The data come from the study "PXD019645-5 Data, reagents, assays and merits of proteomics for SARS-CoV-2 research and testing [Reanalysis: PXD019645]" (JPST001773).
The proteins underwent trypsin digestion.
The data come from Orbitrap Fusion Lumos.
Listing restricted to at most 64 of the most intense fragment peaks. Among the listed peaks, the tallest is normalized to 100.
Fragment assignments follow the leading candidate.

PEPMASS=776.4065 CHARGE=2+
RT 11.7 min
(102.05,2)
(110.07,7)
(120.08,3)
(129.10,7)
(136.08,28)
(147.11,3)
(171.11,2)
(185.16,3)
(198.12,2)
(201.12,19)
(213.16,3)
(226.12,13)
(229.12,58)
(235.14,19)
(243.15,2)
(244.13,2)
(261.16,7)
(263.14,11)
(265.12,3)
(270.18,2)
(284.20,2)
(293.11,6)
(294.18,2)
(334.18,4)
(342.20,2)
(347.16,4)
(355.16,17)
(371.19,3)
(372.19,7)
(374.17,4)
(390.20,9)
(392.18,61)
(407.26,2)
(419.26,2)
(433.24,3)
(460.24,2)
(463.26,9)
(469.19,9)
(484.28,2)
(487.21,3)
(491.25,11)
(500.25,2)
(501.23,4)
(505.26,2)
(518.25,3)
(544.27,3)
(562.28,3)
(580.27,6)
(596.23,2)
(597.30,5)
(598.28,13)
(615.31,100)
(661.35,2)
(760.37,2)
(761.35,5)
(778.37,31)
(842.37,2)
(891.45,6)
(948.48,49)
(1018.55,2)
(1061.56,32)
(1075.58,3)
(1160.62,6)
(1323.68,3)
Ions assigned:
102.05,imm. E
129.10,y1-H2O
136.08,imm. Y
147.11,y1
171.11,internal IG
185.16,internal VI-CO
198.12,internal PQ-CO
201.12,a2
213.16,internal VI
226.12,internal PQ
229.12,b2
235.14,internal YV-CO
243.15,y2-H2O
244.13,y2-NH3
261.16,y2
263.14,internal YV
265.12,internal EY-CO
270.18,internal VIG
284.20,internal IGL
293.11,internal EY
334.18,internal GLY
355.16,internal PQE
372.19,y3-H2O
390.20,y3
392.18,b3
433.24,internal YVIG
463.26,a4
491.25,b4
500.25,y4-H2O
501.23,y4-NH3
597.30,y5-H2O
598.28,y5-NH3
615.31,y5
661.35,b6
760.37,y6-H2O
761.35,y6-NH3
778.37,y6
891.45,y7
948.48,y8
1061.56,y9
1160.62,y10
Top hit: VEYVIGLYPQENK
Confidence: confident, 99%
Mods: none
Chemical formula: C72H110N16O22
Mass error: +0.2 ppm
Matched intensity: 89%
Cleavages seen: 10 of 12
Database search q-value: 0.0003
Measured neutral mass: 1550.798 Da
Order taken from the database: V1-E2, P9-Q10